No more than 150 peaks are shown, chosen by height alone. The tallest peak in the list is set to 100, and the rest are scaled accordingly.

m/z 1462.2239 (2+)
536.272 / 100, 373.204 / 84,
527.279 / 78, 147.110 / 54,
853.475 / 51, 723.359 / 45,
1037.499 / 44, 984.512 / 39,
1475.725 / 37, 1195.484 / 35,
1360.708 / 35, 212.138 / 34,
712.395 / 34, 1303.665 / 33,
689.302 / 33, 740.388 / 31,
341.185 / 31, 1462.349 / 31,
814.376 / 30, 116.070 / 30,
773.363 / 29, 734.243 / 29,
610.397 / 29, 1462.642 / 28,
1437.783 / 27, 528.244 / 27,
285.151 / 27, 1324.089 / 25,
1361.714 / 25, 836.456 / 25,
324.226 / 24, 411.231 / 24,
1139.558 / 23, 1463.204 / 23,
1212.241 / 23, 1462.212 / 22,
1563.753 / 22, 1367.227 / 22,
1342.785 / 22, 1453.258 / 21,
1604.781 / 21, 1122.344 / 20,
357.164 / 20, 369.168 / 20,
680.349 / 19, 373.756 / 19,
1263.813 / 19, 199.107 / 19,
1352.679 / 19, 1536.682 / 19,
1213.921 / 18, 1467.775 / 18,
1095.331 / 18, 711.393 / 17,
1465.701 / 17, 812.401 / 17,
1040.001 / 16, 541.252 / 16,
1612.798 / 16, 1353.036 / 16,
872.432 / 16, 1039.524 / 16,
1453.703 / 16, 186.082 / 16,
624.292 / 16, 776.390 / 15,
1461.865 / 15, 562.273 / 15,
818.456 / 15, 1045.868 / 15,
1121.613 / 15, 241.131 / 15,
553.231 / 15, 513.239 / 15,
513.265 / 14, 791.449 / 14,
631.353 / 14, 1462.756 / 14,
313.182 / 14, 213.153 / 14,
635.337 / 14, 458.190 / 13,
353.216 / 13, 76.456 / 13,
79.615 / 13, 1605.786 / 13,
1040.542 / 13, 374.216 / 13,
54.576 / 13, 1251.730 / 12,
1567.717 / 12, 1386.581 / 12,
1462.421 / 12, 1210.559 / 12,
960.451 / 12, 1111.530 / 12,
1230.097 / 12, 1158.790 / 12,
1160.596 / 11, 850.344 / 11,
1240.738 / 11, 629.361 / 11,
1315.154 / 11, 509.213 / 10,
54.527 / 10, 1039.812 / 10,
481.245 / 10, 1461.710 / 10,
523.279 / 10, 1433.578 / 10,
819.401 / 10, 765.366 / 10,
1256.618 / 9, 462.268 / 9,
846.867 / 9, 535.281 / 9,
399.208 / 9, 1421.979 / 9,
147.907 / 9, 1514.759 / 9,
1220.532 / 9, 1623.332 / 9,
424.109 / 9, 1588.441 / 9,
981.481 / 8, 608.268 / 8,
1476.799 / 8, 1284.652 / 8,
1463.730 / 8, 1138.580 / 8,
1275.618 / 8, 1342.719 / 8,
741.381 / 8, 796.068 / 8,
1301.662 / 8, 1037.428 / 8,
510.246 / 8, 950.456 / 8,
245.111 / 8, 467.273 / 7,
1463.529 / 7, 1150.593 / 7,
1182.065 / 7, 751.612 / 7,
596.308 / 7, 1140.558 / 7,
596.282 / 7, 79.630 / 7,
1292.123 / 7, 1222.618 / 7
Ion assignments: 147.110 = y1 +K, 373.204 = y3 +PE, 536.272 = y4 +Y, 635.337 = y5 +V, 1037.499 = y9, 1360.708 = y12 +PLL, 1475.725 = y13 +D, 1604.781 = y14 +E, 527.279 = b5, 740.388 = b7 +NV, 853.475 = b8 +I, 984.512 = b9 +M, 510.246 = b5-NH3, 624.292 = b6-NH3, 723.359 = b7-NH3, 836.456 = b8-NH3, 1138.580 = b11-H2O, 1139.558 = b11-NH3, 1301.662 = b12-H2O, 712.395 = a7, 1453.703 = prec-NH3²⁺, 1462.212 = prec²⁺, 324.226 = internal PLL, 1140.558 = b11-NH3 isotope, 1361.714 = y12 isotope, 1605.786 = y14 isotope
Best candidate: VIENANVIMATYEDPLLGDVMVYPEK [0.90]
Molecular formula: C131H207N29O42S2 | Calculated monoisotopic mass: 2922.4395 Da | Precursor mass error: -2.1 ppm | Intensity explained: 32% | Bond coverage: 12 of 25 | Residues the ladder does not order: V1-A5, N6-V7, A10-Y12, P15-L17, G18-M21, P24-E25

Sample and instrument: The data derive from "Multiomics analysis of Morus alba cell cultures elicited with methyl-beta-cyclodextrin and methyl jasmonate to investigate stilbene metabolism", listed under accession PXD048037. The sample under study is from Morus alba. Conditions of this sample: material: suspension culture cells; extract: total protein, phenol extraction, tryptic digest; time: 24 h. Enzyme used for proteolysis: trypsin. The instrument was 6550 iFunnel Q-TOF LC/MS, and the fragmentation method was CID.